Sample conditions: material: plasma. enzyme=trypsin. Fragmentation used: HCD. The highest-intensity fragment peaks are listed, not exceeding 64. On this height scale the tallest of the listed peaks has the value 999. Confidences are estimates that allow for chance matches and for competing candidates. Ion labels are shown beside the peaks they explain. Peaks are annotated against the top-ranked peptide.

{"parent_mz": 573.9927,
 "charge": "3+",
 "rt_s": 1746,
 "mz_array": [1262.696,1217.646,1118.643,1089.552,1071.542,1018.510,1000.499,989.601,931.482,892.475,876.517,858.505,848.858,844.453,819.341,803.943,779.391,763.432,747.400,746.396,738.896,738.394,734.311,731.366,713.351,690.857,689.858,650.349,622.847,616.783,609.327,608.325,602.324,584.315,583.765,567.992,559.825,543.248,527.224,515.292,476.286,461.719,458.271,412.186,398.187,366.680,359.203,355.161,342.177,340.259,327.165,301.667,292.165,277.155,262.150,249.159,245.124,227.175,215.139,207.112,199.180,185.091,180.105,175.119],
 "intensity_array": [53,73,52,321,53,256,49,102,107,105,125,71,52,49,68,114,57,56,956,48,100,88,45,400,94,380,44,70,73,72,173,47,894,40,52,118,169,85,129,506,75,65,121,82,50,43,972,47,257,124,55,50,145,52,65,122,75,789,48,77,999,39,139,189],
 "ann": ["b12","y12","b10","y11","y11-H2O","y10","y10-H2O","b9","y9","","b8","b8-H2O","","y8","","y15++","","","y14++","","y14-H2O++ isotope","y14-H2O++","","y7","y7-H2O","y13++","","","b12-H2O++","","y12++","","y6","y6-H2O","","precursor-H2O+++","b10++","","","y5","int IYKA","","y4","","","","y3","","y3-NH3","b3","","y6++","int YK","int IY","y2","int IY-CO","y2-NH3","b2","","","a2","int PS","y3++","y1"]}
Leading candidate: LLIYKASSLESGVPSR 0.99
Calculated mass: 1718.9567 Da | Precursor mass error: -0.2 ppm | Matched intensity: 87% | Neutral mass: 1718.956 Da | Order not fixed by the main ion series: none